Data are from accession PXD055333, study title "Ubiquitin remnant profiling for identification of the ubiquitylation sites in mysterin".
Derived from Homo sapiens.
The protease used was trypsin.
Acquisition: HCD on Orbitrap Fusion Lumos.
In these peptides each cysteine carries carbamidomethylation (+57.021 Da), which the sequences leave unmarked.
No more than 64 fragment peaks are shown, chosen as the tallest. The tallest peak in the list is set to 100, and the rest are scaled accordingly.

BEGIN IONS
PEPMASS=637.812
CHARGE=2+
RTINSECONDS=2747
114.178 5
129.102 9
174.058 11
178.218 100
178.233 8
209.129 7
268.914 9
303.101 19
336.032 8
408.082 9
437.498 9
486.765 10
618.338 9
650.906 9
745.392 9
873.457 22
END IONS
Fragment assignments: y5 (745.392) | y6 +Q (873.457) | y7^2 +V (486.765) | b1 +(+42.01)-M (174.058) | b2 +E (303.101)
ID: (+42.01)-MEVQK(+114.04)EAQR (0.99)
PTMs: acetylation on the N-terminus and a diglycine remnant of ubiquitin on K5; Calculated monoisotopic mass: 1273.6085 Da; Intensity explained: 28%; From protein: Immediate early response gene 2 protein (IER2, Q9BTL4); Location: 1-9; Taxon: Homo sapiens; Observed mass: 1273.609 Da; Stretches of unproven order: K5-R9